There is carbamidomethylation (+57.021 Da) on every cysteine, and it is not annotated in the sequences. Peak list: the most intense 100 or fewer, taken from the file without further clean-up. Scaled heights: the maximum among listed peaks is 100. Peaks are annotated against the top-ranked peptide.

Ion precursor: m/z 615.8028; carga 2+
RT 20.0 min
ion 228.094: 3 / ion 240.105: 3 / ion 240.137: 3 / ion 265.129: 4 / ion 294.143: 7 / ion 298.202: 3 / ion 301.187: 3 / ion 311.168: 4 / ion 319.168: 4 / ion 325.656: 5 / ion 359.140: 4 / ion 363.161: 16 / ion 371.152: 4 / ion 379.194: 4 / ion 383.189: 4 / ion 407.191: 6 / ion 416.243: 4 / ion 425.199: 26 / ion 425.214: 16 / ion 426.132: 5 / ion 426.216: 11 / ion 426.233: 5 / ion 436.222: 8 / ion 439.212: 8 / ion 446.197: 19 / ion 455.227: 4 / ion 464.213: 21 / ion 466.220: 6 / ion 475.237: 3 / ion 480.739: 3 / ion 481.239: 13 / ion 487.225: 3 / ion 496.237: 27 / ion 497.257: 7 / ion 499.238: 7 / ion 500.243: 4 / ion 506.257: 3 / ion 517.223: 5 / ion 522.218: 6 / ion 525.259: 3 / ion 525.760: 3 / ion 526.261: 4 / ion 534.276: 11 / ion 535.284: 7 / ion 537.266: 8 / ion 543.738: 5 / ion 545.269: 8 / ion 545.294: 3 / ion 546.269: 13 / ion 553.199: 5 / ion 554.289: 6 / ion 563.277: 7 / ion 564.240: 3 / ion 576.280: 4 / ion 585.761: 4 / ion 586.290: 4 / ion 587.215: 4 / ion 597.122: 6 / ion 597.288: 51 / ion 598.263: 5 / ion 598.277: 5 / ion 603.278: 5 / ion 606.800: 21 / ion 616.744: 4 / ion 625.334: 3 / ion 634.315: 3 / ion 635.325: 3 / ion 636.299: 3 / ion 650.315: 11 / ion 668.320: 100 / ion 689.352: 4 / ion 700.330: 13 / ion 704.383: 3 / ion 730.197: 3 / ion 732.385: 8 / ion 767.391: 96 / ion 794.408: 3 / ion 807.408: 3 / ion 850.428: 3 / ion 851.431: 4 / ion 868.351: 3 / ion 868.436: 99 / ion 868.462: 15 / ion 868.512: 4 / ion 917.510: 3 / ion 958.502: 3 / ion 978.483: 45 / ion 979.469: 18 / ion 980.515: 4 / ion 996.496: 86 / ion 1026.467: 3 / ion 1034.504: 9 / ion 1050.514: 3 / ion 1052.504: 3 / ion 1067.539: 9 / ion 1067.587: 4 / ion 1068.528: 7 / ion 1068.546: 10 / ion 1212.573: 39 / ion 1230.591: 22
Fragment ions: 325.656 = y6-H2O(2+), 363.161 = b3, 407.191 = y3-H2O, 425.199 = y3, 446.197 = b4-H2O, 464.213 = b4, 496.237 = y4, 525.259 = y10-H2O(2+), 525.760 = y10-H2O(2+) isotope, 534.276 = y10(2+), 535.284 = a5, 545.269 = b5-H2O, 563.277 = b5, 597.288 = y5, 606.800 = precursor-H2O(2+), 634.315 = b6, 650.315 = y6-H2O, 668.320 = y6, 767.391 = y7, 850.428 = y8-H2O, 868.436 = y8, 978.483 = y9-H2O, 979.469 = y9-NH3, 996.496 = y9, 1050.514 = y10-NH3, 1067.539 = y10, 1068.546 = y10 isotope, 1230.591 = precursor
ID: YAQTVATAYDK
Match probability: 0.99
Mods: none | Formula: C55H83N13O19 | Calculated monoisotopic mass: 1229.5928 Da | Share of listed intensity explained: 65% | Cleavages seen: 8 of 10 | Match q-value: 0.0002 | Source protein: S-layer protein (rsaA, P35828) | Protein positions: 132-142 | Organism: Caulobacter vibrioides | Cleavage: one end was not made by the enzyme | Order taken from the database: Y9-K11

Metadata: The sample under study is from Caulobacter vibrioides NA1000. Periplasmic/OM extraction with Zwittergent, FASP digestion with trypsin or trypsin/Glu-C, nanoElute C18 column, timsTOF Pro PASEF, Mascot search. Peptides were generated by digestion with trypsin. Measurements were performed with timsTOF Pro as the instrument.